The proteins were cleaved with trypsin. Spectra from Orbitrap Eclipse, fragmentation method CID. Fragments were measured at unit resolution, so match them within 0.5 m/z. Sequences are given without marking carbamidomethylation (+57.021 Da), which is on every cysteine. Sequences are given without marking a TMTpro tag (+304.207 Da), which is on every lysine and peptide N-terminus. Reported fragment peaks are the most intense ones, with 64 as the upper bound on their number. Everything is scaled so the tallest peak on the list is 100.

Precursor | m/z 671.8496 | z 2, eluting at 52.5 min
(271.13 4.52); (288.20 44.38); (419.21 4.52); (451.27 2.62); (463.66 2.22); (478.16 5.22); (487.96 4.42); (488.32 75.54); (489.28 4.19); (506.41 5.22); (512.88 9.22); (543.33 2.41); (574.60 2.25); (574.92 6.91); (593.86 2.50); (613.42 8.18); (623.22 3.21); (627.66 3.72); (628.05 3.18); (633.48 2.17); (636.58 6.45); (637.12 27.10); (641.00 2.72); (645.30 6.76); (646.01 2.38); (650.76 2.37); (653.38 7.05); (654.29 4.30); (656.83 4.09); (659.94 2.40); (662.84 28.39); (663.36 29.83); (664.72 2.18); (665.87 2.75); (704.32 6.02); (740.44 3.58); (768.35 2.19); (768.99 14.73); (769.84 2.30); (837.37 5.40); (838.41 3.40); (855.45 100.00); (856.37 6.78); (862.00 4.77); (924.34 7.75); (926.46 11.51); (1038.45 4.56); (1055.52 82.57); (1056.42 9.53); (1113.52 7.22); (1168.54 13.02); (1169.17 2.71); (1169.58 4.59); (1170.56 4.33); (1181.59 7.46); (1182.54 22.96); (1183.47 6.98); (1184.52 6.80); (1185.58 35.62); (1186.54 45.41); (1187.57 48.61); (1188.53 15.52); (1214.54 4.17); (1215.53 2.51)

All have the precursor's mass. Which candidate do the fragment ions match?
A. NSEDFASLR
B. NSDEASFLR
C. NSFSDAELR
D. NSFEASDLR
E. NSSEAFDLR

Choice C (NSFSDAELR). A count of matched b and y ions gives 7 for A, 7 for B, 12 for C, 8 for D and 7 for E.

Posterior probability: 99%
Ions assigned: y2 288.20, y4 488.32, b2 506.41, b3 653.38, b4 740.44, b5 855.45, b6 926.46, b7 1055.52, b8 1168.54, y2-NH3 271.13, b7-NH3 1038.45, p-H2O(2+) 662.84, b5+i 856.37, b7+i 1056.42